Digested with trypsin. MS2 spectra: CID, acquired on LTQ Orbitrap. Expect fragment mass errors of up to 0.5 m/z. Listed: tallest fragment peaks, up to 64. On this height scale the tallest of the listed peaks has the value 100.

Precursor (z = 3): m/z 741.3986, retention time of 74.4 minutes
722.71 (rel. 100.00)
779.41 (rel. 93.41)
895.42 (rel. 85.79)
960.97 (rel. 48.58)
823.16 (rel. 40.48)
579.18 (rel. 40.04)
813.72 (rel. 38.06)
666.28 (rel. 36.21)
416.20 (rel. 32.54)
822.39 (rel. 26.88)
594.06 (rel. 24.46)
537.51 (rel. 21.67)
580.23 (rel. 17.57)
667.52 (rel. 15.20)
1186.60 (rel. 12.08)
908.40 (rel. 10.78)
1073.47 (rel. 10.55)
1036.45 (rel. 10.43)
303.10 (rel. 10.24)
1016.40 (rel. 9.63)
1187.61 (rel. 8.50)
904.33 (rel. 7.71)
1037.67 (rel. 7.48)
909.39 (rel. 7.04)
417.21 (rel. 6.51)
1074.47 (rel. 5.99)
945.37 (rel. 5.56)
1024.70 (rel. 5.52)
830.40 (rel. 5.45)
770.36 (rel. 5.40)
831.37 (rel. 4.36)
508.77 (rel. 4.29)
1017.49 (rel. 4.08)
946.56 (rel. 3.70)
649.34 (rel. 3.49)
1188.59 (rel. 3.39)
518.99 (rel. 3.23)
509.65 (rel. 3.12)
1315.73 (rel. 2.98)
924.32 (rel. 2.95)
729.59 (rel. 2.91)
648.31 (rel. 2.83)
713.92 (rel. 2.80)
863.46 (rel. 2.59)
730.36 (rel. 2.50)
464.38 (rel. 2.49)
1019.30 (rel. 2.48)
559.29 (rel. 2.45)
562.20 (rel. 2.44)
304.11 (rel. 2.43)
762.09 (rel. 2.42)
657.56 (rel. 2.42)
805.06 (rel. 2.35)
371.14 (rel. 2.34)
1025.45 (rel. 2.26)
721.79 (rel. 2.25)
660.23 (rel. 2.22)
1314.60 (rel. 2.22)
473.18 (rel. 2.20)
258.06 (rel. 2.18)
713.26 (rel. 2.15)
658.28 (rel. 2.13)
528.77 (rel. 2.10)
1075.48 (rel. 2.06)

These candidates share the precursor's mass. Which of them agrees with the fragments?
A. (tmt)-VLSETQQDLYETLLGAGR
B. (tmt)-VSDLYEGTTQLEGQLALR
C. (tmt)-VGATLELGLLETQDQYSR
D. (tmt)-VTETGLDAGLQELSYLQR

D: (tmt)-VTETGLDAGLQELSYLQR. Matching b and y ions: 3 for A, 3 for B, 0 for C and 16 for D.

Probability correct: 0.99
What each peak is:
- b12++, 722.71
- y6, 779.41
- b16++, 960.97
- y4, 579.18
- y5, 666.28
- y3, 416.20
- b14++, 822.39
- b10++, 594.06
- b9++, 537.51
- y4 13C, 580.23
- b10, 1186.60
- y7, 908.40
- b9, 1073.47
- y8, 1036.45
- y2, 303.10
- b8, 1016.40
- b10 13C, 1187.61
- y7 13C, 909.39
- y3 13C, 417.21
- b9 13C, 1074.47
- b7, 945.37
- b6, 830.40
- b8 13C, 1017.49
- b7 13C, 946.56
- y5-H2O, 648.31
- b3, 559.29
- y4-NH3, 562.20
- b4, 660.23
- b11, 1314.60
- b12-H2O++, 713.26